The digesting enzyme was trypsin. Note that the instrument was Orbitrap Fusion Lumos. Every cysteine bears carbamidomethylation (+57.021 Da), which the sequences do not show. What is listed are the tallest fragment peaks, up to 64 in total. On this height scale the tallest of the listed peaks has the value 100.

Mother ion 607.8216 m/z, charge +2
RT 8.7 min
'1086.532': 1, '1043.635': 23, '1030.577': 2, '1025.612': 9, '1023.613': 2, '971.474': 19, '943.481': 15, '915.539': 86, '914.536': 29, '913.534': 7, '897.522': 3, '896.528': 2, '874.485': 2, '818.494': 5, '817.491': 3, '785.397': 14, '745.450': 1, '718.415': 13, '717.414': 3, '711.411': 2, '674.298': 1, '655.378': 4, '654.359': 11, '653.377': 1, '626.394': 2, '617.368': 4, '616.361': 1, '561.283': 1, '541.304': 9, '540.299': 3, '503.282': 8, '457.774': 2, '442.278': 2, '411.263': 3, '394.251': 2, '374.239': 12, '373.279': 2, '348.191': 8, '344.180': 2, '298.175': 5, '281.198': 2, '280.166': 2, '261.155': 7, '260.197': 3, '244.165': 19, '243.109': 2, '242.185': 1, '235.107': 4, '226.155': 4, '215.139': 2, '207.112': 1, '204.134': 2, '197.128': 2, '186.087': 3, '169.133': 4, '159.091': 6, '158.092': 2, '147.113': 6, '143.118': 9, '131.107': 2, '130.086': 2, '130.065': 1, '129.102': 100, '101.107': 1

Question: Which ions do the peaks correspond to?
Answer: y1 at 147.113, y2 at 244.165, y4 at 561.283, b4 at 442.278, b6 at 654.359, b7 at 785.397, b8 at 971.474, y1-H2O at 129.102, y1-NH3 at 130.086, y2-H2O at 226.155, a8 at 943.481, immonium K at 101.107, immonium W at 159.091

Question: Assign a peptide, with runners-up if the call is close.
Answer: TALRPDMWPK [near certain]
Looks chimeric with: GIKPVTLELGGK, charge 2, m/z 606.37; its peaks: y2 at 204.134, y3 at 261.155, y4 at 374.239, y5 at 503.282, y7 at 717.414, y9 at 913.534